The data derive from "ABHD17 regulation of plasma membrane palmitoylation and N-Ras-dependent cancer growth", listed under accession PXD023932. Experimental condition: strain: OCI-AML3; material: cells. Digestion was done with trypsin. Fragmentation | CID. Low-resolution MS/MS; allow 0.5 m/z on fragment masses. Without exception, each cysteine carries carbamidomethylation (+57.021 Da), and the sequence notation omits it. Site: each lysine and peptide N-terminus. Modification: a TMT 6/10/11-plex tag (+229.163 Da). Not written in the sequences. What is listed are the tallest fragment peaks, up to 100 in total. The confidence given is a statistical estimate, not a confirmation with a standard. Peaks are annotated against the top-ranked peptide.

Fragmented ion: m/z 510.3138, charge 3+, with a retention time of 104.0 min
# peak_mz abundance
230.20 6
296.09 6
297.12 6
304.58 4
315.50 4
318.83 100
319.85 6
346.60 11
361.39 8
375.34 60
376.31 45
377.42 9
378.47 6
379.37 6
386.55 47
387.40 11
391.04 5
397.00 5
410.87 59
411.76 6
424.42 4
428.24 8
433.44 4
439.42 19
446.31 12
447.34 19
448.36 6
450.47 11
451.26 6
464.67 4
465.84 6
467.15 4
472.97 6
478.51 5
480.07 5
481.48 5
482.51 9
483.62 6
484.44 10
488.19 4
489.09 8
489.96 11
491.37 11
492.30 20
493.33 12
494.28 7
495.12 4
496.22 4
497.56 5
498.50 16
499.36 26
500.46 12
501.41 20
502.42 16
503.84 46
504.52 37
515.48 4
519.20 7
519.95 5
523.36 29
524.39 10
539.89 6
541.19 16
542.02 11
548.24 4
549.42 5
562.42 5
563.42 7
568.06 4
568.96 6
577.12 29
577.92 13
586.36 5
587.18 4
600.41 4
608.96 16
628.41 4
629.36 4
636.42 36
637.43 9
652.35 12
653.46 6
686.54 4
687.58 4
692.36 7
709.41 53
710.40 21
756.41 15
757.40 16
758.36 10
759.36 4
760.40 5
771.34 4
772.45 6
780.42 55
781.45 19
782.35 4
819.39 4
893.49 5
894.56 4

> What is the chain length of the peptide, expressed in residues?
It has 10 residues.

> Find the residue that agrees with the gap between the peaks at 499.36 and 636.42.
The difference is 137.06, which corresponds to histidine (H), residue mass 137.06.

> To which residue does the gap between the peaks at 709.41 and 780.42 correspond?
Taking the difference yields 71.01, in agreement with alanine (A), residue mass 71.04.

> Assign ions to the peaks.
318.83,b4++
375.34,b5++
410.87,b6++
780.42,y5
709.41,y4
503.84,b8++
376.31,y1
504.52,precursor-H2O+++
636.42,b4
523.36,y2
499.36,b3
710.40,y4 isotope
439.42,b7++
781.45,y5 isotope
447.34,y6++
652.35,y3
500.46,b3 isotope
524.39,y2 isotope
377.42,y1 isotope
637.43,b4 isotope
653.46,y3 isotope
893.49,y6
894.56,y6 isotope

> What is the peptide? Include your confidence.
GIVHIAGEFK
Match confidence: high
Other candidates: none in contention

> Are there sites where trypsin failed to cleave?
No missed cleavages.

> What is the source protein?
ER membrane protein complex subunit 5 (MMGT1, Q8N4V1), residues 59 to 68.

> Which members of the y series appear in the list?
y1, y2, y3, y4, y5 and y6.